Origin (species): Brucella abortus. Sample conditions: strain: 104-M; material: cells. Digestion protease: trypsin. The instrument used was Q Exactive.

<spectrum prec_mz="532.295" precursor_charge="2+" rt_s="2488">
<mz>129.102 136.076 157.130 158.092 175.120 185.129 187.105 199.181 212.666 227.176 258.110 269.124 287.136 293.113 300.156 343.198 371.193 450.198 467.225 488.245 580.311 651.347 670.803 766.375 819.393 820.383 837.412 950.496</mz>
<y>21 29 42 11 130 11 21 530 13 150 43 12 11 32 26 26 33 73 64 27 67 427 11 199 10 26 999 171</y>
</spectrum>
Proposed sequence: IIADAIYER (0.99)
Chemical formula: C48H78N12O15
Calculated mass: 1062.5710 Da
Share of listed intensity explained: 94%
Backbone bonds with an ion: 7 of 8
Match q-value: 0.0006
Protein's organism: Brucella abortus
Measured neutral mass: 1062.575 Da
Cleavage: one end was not made by the enzyme
Order taken from the database: Y7-E8
Assigned peaks: 136.076 = imm Y, 158.092 = y1-17, 175.120 = y1, 185.129 = internal-IA, 199.181 = a2, 227.176 = b2, 258.110 = internal-ADA, 287.136 = y2-17, 293.113 = internal-YE, 300.156 = internal-IAD, 371.193 = internal-IADA, 450.198 = y3-17, 467.225 = y3, 580.311 = y4, 651.347 = y5, 766.375 = y6, 820.383 = y7-17, 837.412 = y7, 950.496 = y8